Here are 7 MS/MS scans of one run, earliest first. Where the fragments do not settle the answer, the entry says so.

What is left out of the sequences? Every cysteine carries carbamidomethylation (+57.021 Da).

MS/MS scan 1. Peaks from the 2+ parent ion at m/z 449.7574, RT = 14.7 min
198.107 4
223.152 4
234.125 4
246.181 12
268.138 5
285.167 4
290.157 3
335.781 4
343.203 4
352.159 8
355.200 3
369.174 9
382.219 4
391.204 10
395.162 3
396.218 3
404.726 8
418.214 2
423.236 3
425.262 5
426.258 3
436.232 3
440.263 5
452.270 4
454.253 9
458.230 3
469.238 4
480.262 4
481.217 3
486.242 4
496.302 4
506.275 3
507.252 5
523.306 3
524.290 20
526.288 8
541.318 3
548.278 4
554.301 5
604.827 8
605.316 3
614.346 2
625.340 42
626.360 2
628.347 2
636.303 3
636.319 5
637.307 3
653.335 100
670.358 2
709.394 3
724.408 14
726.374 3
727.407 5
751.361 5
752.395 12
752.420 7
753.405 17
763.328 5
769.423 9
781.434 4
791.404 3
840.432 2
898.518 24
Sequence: no reliable match

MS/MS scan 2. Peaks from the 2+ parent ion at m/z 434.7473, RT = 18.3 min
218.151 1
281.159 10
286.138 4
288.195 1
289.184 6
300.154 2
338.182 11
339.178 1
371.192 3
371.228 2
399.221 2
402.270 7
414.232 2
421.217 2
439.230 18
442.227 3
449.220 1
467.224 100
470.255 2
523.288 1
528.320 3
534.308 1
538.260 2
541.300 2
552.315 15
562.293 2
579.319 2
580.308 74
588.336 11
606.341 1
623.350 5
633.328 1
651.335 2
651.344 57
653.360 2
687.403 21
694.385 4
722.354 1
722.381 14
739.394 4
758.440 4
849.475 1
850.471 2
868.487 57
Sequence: unknown

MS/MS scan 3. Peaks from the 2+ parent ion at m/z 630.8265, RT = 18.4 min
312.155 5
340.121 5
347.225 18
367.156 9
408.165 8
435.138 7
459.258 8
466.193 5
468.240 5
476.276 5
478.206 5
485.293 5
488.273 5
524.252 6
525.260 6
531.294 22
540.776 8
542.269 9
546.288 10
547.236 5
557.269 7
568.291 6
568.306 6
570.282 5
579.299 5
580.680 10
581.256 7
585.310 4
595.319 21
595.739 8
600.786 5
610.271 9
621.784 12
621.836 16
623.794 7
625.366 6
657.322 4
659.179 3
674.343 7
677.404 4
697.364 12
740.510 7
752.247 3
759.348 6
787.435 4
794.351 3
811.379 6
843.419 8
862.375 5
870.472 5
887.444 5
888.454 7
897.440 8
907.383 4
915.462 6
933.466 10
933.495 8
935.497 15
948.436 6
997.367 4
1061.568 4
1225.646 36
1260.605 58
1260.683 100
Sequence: unidentified

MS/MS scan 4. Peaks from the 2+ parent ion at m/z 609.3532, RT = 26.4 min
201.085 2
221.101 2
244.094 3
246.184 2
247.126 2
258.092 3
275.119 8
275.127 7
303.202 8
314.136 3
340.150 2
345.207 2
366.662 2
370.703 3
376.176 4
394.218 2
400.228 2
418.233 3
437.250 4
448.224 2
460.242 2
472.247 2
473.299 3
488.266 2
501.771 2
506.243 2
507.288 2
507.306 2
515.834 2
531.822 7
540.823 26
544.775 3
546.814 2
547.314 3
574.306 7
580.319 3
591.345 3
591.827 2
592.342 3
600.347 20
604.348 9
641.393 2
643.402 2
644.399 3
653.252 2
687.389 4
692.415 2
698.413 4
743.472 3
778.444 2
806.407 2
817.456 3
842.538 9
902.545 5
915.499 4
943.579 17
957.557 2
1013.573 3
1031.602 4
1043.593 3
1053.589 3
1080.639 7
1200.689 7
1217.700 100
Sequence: no peptide assigned

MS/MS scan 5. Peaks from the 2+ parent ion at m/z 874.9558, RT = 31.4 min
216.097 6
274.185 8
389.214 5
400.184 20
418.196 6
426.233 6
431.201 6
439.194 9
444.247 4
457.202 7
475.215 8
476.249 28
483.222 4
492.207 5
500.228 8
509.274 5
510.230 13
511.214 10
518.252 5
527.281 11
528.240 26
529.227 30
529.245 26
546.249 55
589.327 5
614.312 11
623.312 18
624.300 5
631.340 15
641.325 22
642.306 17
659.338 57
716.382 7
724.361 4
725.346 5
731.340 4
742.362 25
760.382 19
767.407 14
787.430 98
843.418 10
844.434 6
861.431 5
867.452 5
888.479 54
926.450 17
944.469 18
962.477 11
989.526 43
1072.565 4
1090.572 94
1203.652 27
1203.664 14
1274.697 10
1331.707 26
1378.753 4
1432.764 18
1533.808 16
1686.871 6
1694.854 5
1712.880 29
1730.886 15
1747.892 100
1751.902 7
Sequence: unknown

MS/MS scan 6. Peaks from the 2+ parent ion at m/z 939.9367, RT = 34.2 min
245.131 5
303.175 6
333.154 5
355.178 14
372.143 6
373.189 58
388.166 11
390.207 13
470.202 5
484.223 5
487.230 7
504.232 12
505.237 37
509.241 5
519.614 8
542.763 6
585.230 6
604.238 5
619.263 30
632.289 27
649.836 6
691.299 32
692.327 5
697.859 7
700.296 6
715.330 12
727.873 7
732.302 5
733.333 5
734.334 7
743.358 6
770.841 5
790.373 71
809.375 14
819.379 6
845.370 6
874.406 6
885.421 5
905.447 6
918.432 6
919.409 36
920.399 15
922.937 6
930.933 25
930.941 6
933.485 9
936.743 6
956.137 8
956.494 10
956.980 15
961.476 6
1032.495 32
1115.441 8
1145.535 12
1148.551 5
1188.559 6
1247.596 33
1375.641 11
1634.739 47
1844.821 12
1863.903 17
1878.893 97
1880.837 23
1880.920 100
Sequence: no reliable match
Part of the spectrum fits: MIQMQTNLEVADNSGAR [z=2] - b2 245.131, y3 303.175, b3 373.189, y4 390.207, b4 504.232, b5 632.289, b6 733.333, y9 918.432

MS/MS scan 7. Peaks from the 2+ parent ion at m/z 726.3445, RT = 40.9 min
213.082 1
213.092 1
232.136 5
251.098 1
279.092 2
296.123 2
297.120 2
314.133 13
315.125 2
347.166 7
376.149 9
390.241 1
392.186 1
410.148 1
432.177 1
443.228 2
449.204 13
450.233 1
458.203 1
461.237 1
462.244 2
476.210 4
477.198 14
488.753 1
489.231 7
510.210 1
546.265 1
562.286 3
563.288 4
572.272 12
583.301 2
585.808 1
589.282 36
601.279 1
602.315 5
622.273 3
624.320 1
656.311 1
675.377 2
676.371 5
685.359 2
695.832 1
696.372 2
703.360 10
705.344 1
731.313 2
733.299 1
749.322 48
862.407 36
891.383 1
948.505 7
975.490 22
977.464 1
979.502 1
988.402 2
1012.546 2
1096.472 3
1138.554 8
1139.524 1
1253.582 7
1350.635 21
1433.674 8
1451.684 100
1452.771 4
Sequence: unassigned

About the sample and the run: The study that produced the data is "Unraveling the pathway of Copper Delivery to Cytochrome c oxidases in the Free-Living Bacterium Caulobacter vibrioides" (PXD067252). The specimen is from Caulobacter vibrioides NA1000. Washed cell pellets lysed by pressure disruption with 0.01% SDS; FASP with DTT/iodoacetamide and overnight trypsin digestion; nanoElute C18 25 cm nano-LC coupled to timsTOF Pro, DDA-PASEF, Mascot search. Sample conditions: strain: NA1000; material: whole cells. The digest was prepared with trypsin. Which instrument? timsTOF Pro.